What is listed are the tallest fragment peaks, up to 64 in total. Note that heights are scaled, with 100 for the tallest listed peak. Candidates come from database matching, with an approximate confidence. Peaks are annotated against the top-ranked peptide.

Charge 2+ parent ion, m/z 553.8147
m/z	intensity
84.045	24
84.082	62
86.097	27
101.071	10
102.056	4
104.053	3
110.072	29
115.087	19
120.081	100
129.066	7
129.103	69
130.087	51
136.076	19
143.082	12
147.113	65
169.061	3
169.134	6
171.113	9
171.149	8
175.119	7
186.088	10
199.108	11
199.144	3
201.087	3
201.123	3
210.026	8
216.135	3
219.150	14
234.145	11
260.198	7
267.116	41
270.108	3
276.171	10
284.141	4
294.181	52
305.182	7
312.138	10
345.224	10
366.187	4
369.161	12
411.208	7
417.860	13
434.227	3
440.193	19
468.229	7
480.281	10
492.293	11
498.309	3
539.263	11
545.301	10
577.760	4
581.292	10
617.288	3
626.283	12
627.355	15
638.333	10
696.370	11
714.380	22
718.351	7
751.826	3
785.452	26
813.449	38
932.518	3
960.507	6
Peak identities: 147.113 is y1 +K, 294.181 is y2 +F, 480.281 is y4 +SV, 498.309 is b4, 627.355 is b5 +E, 714.380 is b6 +S, 813.449 is b7 +V, 960.507 is b8 +F, 129.103 is y1-H2O, 130.087 is y1-NH3, 276.171 is y2-H2O, 932.518 is y8-H2O, 696.370 is b6-H2O, 785.452 is a7, 545.301 is precursor-NH3²⁺, 84.045 is imm E-H2O, 84.082 is imm K-NH3, 86.097 is imm L/I, 102.056 is imm E, 120.081 is imm F
Shortlist:
- RELVESVFK - 99%
Modifications: none
Chemical formula: C50H83N13O15
Matched intensity: 59%
Backbone bonds with an ion: 5 of 8
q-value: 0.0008
Precursor neutral mass: 1105.615 Da
Order not shown by the fragments: R1-V4

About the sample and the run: Conditions of this sample: organism: Helicobacter pylori. Peptides were generated by digestion with trypsin.